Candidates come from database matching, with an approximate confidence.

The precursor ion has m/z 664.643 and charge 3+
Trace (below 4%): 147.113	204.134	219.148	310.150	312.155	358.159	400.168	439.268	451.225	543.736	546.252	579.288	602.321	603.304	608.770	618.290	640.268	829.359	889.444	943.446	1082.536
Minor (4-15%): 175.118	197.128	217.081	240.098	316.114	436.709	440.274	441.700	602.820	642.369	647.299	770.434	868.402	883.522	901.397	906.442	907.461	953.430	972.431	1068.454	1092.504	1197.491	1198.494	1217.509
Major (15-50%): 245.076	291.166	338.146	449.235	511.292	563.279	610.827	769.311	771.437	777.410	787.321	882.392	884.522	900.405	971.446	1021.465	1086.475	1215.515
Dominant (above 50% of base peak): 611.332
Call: EQERDELADEITNSASGK [0.99]
Molecular formula: C79H130N24O36; Calculated monoisotopic mass: 1990.9080 Da; Organism: Homo sapiens; Measured neutral mass: 1990.907 Da
Fragment annotation:
* 147.11 = y1 +K
* 204.13 = y2 +G
* 291.17 = y3 +S
* 449.24 = y5 +SA
* 563.28 = y6 +N
* 777.41 = y8 +IT
* 603.30 = y12++
* 787.32 = b6
* 900.41 = b7 +L
* 971.45 = b8 +A
* 1086.48 = b9 +D
* 543.74 = b9++
* 1215.52 = b10 +E
* 546.25 = y6-NH3
* 647.30 = y7-NH3
* 240.10 = b2-H2O
* 640.27 = b5-H2O
* 769.31 = b6-H2O
* 882.39 = b7-H2O
* 441.70 = b7-H2O++
* 953.43 = b8-H2O
* 1068.45 = b9-H2O
* 1197.49 = b10-H2O
* 1198.49 = b10-NH3
* 943.45 = a8
* 217.08 = internal-DE-CO
* 245.08 = internal-DE
* 316.11 = internal-ADE
* 358.16 = internal-DEL

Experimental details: The specimen is from Homo sapiens. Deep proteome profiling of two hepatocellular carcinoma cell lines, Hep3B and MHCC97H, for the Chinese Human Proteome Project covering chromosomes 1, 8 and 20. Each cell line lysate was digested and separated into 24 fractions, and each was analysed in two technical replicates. Sample conditions: run type: fraction series; strain: Hep3B; material: cells; health: hepatocellular carcinoma; method: Q Exactive, data-dependent LC-MS/MS; fraction: fraction 16. Ions fragmented via HCD.